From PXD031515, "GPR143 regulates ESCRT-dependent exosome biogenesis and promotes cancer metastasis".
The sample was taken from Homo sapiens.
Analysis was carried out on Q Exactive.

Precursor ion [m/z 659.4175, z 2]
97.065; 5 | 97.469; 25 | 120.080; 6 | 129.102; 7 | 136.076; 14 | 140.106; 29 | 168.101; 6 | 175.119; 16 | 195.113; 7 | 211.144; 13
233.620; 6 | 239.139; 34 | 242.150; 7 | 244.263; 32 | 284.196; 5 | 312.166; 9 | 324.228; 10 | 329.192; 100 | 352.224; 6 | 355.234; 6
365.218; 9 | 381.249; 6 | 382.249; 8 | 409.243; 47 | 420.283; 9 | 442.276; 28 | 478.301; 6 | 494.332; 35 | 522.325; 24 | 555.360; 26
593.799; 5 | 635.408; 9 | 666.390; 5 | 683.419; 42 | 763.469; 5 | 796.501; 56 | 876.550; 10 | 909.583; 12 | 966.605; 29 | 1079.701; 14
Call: (ac)-GKTLKLIFSLR - strong
Molecular formula: C62H108N16O15
Calculated monoisotopic mass: 1316.8180 Da
Mass error: +1.9 ppm
Backbone bonds with an ion: 5 of 10
Species: Homo sapiens
Residues the ladder does not order: G1-T3, K5-L6, F8-L10
Annotation:
| m/z | ion |
|---|---|
| 120.080 | Imm-F |
| 175.119 | y1 |
| 312.166 | b3-NH3 |
| 329.192 | b3 |
| 442.276 | b4 |
| 635.408 | y5 |
| 683.419 | b6 |
| 796.501 | b7 |
| 876.550 | y7 |